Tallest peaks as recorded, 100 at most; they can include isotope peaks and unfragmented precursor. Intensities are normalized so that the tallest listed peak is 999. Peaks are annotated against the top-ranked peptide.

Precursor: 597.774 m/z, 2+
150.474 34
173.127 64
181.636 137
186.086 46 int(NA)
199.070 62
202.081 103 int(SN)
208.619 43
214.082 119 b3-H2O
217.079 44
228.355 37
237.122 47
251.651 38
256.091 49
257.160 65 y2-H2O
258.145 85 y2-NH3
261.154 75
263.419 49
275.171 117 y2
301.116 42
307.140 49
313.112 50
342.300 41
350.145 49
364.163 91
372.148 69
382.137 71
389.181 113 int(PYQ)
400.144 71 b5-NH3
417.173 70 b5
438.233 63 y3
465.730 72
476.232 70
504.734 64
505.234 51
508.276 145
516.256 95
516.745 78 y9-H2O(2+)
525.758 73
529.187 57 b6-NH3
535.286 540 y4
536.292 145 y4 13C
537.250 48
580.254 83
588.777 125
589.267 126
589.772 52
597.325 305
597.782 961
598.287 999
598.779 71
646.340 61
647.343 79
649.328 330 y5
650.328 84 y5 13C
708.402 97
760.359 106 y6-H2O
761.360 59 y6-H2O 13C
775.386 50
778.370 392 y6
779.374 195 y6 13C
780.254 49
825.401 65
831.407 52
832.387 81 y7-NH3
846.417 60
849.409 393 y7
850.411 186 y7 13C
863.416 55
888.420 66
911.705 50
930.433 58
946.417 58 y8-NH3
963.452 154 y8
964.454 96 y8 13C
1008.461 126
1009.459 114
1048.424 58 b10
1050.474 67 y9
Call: GSSNAENPYQK
Probability correct: 99%
Modified residues: none
Calculated mass: 1193.5313 Da
Explained intensity: 42%
Bond coverage: 9 of 10
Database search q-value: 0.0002
Protein match: FACT complex subunit SPT16 (SPT16, P32558)
Protein positions: 37-47
Organism: Saccharomyces cerevisiae
Observed mass: 1193.533 Da
Cleavage: one end was not made by the enzyme
Residues the ladder does not order: G1-S2

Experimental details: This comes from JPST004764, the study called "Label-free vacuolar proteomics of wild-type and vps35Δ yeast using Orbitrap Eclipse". The sample material stems from Saccharomyces cerevisiae. Sample details: strain: BY4741; material: isolated vacuoles; genotype: vps35 deletion; time: stationary phase. The sample was digested using trypsin. Setup: Orbitrap Eclipse, HCD.